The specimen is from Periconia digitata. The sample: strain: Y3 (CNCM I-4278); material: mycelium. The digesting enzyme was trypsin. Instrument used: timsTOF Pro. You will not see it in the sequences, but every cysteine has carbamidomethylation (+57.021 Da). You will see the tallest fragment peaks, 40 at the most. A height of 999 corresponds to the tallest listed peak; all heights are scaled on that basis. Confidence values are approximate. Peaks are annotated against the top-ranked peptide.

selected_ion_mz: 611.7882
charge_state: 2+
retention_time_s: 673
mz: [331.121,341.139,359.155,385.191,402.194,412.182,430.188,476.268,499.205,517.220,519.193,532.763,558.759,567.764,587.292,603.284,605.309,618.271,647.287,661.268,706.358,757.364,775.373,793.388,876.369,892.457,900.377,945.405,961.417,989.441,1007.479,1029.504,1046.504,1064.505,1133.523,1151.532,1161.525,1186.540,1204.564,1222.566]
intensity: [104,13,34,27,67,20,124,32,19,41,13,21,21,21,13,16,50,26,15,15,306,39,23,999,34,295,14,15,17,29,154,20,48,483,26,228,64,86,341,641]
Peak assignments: 331.121 b4+; 359.155 internal SGDV; 402.194 a5+; 412.182 b5-H2O+; 430.188 b5+; 476.268 y4+; 499.205 b6-H2O+; 517.220 b6+; 532.763 y10++; 567.764 y11-NH3++; 587.292 y5-H2O+; 603.284 parent-NH3++; 605.309 y5+; 618.271 b7+; 706.358 y6+; 775.373 y7-H2O+; 793.388 y7+; 892.457 y8+; 989.441 b10+; 1007.479 y9+; 1046.504 y10-H2O+; 1064.505 y10+; 1133.523 y11-H2O+; 1151.532 y11+; 1222.566 parent+
Peptide matches: {"ASGDVSTEEISK": 0.99}
Mods: none; Formula: C49H83N13O23; Intensity explained: 84%; Cleavages seen: 9 of 11; Taxon: Periconia digitata; Precursor neutral mass: 1221.562 Da